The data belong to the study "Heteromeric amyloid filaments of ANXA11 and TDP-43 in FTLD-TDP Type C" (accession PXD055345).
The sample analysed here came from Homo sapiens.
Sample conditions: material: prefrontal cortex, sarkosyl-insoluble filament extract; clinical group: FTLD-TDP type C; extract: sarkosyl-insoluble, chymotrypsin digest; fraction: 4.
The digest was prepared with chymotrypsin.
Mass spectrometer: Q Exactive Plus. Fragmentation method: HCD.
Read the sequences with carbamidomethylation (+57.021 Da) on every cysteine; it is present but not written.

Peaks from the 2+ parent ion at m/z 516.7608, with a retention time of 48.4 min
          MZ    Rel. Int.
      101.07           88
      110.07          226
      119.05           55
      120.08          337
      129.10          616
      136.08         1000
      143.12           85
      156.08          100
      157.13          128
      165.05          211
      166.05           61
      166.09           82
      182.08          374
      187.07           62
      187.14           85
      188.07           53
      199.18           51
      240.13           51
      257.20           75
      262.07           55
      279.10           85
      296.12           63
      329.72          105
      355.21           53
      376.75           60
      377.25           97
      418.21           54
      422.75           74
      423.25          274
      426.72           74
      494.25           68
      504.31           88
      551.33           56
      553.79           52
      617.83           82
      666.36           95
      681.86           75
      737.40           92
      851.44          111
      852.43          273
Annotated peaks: 182.08 y1 | 296.12 y2 | 257.20 b2 | 551.33 b4 | 666.36 b5 | 737.40 b6 | 851.44 b7 | 279.10 y2-NH3 | 120.08 imm F | 136.08 imm Y
Sequence: KKFFDANY
Certainty: 99%
Modified residues: none | Molecular formula: C50H69N11O13 | Monoisotopic mass: 1031.5076 Da | Precursor error: -0.6 ppm | Intensity explained: 40% | Backbone bonds with an ion: 5 of 7 | Measured neutral mass: 1031.507 Da | Residues whose order the peaks leave open: none